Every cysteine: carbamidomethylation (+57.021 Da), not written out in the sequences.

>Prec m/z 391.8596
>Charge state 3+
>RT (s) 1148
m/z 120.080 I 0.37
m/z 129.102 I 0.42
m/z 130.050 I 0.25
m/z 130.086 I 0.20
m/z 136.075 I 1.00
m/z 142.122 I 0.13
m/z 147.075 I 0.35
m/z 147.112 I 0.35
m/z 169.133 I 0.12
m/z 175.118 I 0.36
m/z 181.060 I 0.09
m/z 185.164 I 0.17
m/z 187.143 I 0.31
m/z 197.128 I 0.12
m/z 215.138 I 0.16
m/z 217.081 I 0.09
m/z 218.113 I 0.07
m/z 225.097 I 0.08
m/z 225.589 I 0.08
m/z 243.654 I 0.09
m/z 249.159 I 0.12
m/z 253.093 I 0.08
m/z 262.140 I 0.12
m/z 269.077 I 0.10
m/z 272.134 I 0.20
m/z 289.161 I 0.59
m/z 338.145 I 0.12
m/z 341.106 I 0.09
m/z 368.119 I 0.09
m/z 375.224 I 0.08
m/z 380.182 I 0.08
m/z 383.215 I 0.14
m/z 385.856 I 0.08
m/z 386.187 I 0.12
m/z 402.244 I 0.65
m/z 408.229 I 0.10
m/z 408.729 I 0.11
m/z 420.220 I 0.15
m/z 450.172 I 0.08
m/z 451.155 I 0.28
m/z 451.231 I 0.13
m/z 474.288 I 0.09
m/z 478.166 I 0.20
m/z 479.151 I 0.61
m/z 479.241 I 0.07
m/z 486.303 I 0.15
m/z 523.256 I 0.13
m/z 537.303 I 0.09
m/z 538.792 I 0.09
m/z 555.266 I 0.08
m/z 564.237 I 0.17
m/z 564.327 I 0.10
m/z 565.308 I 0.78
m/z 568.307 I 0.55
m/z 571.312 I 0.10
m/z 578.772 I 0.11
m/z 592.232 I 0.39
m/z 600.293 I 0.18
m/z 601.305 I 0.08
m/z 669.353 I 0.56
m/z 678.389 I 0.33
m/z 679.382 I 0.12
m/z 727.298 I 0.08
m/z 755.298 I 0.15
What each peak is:
175.12,y1
289.16,y2
402.24,y3
565.31,y4
678.39,y5
408.23,y6^2
523.26,y8^2
272.13,y2-NH3
341.11,b3-H2O
478.17,b4-H2O
479.15,b4-NH3
592.23,b5-NH3
755.30,b6-NH3
385.86,p-H2O^3
386.19,p-NH3^3
225.10,DH-CO internal
253.09,DH internal
368.12,DDH internal
136.08,immonium Y
408.73,y6^2+i
Best hit: QDDHLYINR
ID confidence: 99%
Runners-up: none in contention
Modified residues: none | Matched intensity: 45% | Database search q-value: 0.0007 | Protein: MOG interacting and ectopic P-granules protein 1 (mep-1, Q21502) | Location: 523-531 | Neutral mass: 1172.557 Da

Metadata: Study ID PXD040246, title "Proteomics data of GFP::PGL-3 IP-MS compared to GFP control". Sample: Caenorhabditis elegans. Experimental condition: material: embryos; treatment: heat stress (26 °C); extract: GFP-Trap immunoprecipitation. Enzyme: trypsin. Note that the data were acquired on Orbitrap Exploris 480 with HCD fragmentation.